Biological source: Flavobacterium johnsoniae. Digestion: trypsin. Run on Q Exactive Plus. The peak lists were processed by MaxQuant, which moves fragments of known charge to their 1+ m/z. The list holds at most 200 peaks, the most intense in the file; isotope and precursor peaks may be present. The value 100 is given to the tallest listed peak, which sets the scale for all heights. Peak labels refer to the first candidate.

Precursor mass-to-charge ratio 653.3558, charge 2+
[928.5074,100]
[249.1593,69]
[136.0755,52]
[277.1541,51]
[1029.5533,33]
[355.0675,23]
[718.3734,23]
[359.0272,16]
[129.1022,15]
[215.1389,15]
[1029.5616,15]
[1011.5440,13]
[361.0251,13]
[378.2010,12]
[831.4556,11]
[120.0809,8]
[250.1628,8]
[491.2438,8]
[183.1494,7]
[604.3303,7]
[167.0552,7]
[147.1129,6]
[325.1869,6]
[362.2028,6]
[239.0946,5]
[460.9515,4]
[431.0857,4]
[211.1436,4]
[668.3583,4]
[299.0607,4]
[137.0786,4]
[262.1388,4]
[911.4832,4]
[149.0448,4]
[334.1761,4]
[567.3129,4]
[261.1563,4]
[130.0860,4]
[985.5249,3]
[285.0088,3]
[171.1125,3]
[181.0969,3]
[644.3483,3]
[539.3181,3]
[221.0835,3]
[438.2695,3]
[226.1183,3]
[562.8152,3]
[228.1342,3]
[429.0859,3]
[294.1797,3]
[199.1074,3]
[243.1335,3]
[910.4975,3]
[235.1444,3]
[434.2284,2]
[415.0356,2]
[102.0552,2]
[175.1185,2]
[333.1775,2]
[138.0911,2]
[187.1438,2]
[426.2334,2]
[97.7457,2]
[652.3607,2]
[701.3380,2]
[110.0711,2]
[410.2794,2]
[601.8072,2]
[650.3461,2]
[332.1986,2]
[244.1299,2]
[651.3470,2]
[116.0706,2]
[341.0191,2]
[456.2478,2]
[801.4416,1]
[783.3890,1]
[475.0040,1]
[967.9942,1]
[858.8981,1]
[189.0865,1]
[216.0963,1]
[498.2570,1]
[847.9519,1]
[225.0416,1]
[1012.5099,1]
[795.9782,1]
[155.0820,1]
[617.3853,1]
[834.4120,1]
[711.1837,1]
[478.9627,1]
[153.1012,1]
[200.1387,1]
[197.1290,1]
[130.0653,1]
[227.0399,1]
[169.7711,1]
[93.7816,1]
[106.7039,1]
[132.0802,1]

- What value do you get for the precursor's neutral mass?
  Result 1304.697 Da; calc: (m/z − 1.00728) × 2.

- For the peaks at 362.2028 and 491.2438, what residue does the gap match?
  Measured gap 129.0410 versus residue mass 129.0426: a match to glutamate (E).

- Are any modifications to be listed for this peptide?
  Negative.

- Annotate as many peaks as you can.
  imm. E	102.0552
y1-H2O	129.1022
y1-NH3	130.0860
imm. Y	136.0755
imm. Y M+1	137.0786
y1	147.1129
internal TP-CO	171.1125
internal TP-H2O	181.0969
internal PL-CO	183.1494
internal LT-CO	187.1438
internal LT-H2O	197.1290
internal TP	199.1074
internal LN-CO	200.1387
internal PL	211.1436
internal LT	215.1389
internal TN	216.0963
internal LN	228.1342
internal IE	243.1335
y2-NH3	244.1299
a2	249.1593
a2 M+1	250.1628
y2	261.1563
b2	277.1541
internal PLN	325.1869
y3	362.2028
b3	378.2010
internal TPLN	426.2334
internal PLNI	438.2695
y8-NH3^2	456.2478
y4	491.2438
y10-H2O^2	562.8152
internal PLNIE	567.3129
y5	604.3303
p-H2O^2	644.3483
internal PLNIET	668.3583
y6-NH3	701.3380
y6	718.3734
y7	831.4556
y8-H2O	910.4975
y8-NH3	911.4832
y8	928.5074
y9-H2O	1011.5440
y9	1029.5616

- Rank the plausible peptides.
  YLTPLNIETNK
Chance of being right: 0.99